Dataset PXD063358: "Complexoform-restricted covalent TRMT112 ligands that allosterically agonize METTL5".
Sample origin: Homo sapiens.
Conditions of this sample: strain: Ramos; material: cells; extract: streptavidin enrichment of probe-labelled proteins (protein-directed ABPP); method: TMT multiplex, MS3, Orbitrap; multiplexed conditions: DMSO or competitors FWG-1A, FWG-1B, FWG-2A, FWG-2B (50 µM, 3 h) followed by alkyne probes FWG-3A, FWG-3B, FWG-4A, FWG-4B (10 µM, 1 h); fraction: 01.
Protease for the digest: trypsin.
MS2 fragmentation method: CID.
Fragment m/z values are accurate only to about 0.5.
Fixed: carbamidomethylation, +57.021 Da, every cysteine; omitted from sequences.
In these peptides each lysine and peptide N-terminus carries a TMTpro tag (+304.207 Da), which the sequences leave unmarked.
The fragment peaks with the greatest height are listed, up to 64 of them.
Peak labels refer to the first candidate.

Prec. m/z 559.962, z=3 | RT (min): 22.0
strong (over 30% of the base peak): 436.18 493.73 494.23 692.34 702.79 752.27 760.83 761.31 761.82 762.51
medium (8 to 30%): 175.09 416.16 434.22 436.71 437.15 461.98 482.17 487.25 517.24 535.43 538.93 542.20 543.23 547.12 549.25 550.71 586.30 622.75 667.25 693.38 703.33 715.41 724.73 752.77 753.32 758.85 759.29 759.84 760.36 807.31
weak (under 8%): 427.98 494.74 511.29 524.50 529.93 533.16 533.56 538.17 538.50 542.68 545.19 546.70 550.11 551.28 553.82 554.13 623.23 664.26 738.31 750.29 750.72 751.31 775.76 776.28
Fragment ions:
* 175.09 = y1 +R
* 416.16 = y4 +AAV
* 487.25 = y5 +A
* 586.30 = y6 +V
* 715.41 = y7 +E
* 436.18 = y8++ +R
* 493.73 = y9++ +D
* 434.22 = b1 +E
* 692.34 = b3 +EE
* 807.31 = b4 +D
* 482.17 = b5++ +R
* 546.70 = b6++ +E
* 667.25 = b9++ +VAA
* 702.79 = b10++ +A
* 752.27 = b11++ +V
* 545.19 = b2-H2O
* 664.26 = a3
* 622.75 = y11++ or b8-H2O++
* 693.38 = b3 M+1
Hits:
#1 EEEDREVAAAVR (firm)
Calculated monoisotopic mass: 1676.8654 Da
Matched intensity: 43%
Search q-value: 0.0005
Source protein: E3 ubiquitin-protein ligase ZNF598 (ZNF598, Q86UK7)
Protein positions: 339-350
Order not fixed by the main ion series: none